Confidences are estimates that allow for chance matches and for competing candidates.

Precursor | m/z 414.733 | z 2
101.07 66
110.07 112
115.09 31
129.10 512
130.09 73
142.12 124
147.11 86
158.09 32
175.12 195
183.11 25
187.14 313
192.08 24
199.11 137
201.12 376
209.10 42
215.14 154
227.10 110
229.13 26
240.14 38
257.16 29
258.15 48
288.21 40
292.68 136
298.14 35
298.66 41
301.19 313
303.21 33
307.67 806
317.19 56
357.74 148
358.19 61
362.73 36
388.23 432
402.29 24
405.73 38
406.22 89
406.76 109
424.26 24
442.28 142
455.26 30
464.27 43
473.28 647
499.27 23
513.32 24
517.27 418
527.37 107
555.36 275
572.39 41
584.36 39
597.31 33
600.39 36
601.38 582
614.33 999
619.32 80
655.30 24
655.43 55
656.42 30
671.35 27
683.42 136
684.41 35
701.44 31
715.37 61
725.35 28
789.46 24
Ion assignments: y1 +R = 175.12 | y3 +AA = 317.19 | y4 +A = 388.23 | y5 +E = 517.27 | y6 +P = 614.33 | y6 2+ = 307.67 | y7 +T = 715.37 | y7 2+ = 358.19 | b2 +IT = 215.14 | y1-NH3 = 158.09 | y2-NH3 = 229.13 | y6-H2O 2+ = 298.66 | a2 = 187.14 | precursor-H2O 2+ = 405.73 | precursor-NH3 2+ = 406.22 | int(TP) = 199.11 | int(PE) = 227.10 | int(PEA) = 298.14
Possible sequences:
  ITPEAAAR - secure
PTMs: none; Elemental formula: C35H61N11O12; Calculated mass: 827.4501 Da; Explained intensity: 45%; Protein: Pre-heme d1 synthase (Amuc_0791, B2UQ90); Protein positions: 133-140; Species: Akkermansia muciniphila; Order not shown by the fragments: none

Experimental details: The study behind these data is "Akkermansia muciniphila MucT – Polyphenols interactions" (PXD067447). The sample originates from Akkermansia muciniphila ATCC BAA-835. Recorded for this sample: strain: MucT (ATCC BAA-835); material: cells; medium: basal medium; treatment: vehicle control; time: 21 h. Cleavage enzyme: trypsin. Instrument: Orbitrap Exploris 480 (fragmentation by HCD).